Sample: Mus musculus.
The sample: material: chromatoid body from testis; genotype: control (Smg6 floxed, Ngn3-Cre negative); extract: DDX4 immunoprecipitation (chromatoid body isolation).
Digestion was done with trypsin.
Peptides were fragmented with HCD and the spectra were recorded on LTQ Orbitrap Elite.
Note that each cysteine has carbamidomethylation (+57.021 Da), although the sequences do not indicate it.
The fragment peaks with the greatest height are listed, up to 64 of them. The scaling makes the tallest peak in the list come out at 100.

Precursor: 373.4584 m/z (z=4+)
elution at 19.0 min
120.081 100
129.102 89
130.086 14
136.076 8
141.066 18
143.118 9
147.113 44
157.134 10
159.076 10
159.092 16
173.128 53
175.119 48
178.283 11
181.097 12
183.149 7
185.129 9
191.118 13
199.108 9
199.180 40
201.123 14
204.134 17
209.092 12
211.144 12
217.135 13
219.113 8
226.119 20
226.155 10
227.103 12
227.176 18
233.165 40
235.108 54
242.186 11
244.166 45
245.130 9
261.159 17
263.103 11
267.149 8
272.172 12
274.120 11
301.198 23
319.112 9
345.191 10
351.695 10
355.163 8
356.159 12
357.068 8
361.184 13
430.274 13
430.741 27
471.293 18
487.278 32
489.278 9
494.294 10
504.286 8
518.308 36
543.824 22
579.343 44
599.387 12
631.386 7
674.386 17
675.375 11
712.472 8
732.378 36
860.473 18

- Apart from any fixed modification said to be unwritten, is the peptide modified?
  No modifications to list.

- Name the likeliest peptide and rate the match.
  1. ADFALIKGWKADR	99%

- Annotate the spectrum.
  120.081  F immonium
159.076  a2
159.092  W immonium
175.119  y1
181.097  y3(2+)
361.184  y3
430.741  y7(2+)
487.278  y8(2+)
489.278  y4
543.824  y9(2+)
579.343  y10(2+)
732.378  y6
860.473  y7

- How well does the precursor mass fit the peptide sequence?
  Against the calculated m/z of 373.4583, the error is +0.2 ppm.